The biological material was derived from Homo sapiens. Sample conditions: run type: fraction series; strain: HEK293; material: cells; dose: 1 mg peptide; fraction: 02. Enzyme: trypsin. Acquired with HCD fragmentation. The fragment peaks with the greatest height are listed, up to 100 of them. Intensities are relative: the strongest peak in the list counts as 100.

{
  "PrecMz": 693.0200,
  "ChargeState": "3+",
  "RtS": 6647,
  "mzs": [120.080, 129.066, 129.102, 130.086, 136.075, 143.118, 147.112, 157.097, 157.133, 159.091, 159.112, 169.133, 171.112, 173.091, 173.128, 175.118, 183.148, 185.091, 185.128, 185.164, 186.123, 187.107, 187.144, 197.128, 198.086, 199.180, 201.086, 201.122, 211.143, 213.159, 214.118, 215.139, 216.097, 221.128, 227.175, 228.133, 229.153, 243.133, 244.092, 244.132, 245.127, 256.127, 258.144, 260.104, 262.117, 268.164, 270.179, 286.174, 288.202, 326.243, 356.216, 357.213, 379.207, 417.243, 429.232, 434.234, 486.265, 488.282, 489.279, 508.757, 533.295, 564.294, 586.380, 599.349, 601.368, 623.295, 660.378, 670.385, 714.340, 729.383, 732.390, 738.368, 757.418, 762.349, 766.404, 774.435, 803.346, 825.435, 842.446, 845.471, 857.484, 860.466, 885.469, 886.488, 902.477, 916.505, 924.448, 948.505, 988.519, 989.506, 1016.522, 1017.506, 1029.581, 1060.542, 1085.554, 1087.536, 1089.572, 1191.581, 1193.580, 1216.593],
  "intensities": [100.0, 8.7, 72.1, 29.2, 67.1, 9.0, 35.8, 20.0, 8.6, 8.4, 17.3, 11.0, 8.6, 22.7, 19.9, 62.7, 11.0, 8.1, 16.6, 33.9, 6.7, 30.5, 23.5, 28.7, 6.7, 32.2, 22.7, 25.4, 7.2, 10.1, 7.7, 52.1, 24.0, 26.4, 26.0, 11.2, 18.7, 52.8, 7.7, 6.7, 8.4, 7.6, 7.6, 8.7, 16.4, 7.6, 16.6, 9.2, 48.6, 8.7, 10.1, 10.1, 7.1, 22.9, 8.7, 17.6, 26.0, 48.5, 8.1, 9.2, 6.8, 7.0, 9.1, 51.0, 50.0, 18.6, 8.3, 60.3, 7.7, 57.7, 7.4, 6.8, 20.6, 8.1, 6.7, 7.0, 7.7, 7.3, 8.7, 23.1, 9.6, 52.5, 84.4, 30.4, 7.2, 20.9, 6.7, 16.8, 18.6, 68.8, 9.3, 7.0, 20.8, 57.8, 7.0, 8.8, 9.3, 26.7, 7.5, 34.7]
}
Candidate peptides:
#1 RLTDLASQMAEMQLAELR selected as M+1 (90%)
Modified residues: none | Chemical formula: C86H150N26O29S2 | Protein: SPATS2-like protein (SPATS2L, Q9NUQ6) | Protein's organism: Homo sapiens | Order taken from the database: R1-T3, M12-Q13
Peak labels: 175.118 -> y1 | 288.202 -> y2 | 417.243 -> y3 | 488.282 -> y4 | 601.368 -> y5 | 860.466 -> y7 | 989.506 -> y8 | 1060.542 -> y9 | 1191.581 -> y10 | 186.123 -> b3(2+) | 486.265 -> b4 | 599.349 -> b5 | 670.385 -> b6 | 757.418 -> b7 | 885.469 -> b8 | 1016.522 -> b9 | 508.757 -> b9(2+) | 1216.593 -> b11 | 842.446 -> y7-H2O | 434.234 -> b8-H2O(2+) | 857.484 -> a8 | 988.519 -> a9